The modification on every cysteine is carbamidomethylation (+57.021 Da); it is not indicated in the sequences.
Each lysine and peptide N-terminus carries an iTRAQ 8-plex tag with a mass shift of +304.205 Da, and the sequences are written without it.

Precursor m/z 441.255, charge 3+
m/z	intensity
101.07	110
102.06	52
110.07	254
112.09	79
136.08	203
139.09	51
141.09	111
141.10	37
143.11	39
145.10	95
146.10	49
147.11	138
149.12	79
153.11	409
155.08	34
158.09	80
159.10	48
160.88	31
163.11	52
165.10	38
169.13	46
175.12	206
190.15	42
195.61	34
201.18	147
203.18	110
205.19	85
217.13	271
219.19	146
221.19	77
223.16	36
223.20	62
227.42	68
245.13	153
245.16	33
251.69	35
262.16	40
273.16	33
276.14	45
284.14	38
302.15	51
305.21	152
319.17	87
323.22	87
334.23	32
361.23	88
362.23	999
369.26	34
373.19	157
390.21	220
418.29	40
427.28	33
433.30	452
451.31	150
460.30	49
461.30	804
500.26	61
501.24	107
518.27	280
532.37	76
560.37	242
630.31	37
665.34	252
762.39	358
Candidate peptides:
1. GVVPFQAGSR (99%)
Modified residues: only the fixed ones
Calculated monoisotopic mass: 1320.7457 Da
Intensity explained: 59%
Bond coverage: 9 of 9
Neutral mass: 1320.743 Da
Interpreted peaks:
101.07	110	imm Q
102.06	52	?
110.07	254	?
112.09	79	imm R-NH3
136.08	203	?
139.09	51	?
141.09	111	?
141.10	37	?
143.11	39	?
145.10	95	?
146.10	49	?
147.11	138	?
149.12	79	?
153.11	409	?
155.08	34	?
158.09	80	y1-NH3+
159.10	48	?
160.88	31	?
163.11	52	?
165.10	38	?
169.13	46	?
175.12	206	y1+
190.15	42	?
195.61	34	y4++
201.18	147	?
203.18	110	?
205.19	85	?
217.13	271	?
219.19	146	?
221.19	77	?
223.16	36	?
223.20	62	?
227.42	68	?
245.13	153	y2-NH3+
245.16	33	?
251.69	35	?
262.16	40	y2+
273.16	33	?
276.14	45	int FQ
284.14	38	?
302.15	51	y3-NH3+
305.21	152	cleaved tag
319.17	87	y3+
323.22	87	?
334.23	32	a1+
361.23	88	?
362.23	999	b1+
369.26	34	?
373.19	157	y4-NH3+
390.21	220	y4+
418.29	40	?
427.28	33	?
433.30	452	a2+
451.31	150	?
460.30	49	?
461.30	804	b2+
500.26	61	y5-H2O+
501.24	107	y5-NH3+
518.27	280	y5+
532.37	76	a3+
560.37	242	b3+
630.31	37	?
665.34	252	y6+
762.39	358	y7+

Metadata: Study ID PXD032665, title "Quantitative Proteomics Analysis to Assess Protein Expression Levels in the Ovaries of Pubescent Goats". The biological material was derived from Capra hircus. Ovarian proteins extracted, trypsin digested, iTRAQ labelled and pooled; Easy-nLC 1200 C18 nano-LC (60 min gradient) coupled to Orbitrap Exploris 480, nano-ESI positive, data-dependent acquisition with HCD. The sample: strain: Anhui white goat; material: ovary; itraq mix: prepubertal and pubertal ovaries. The protease used was trypsin.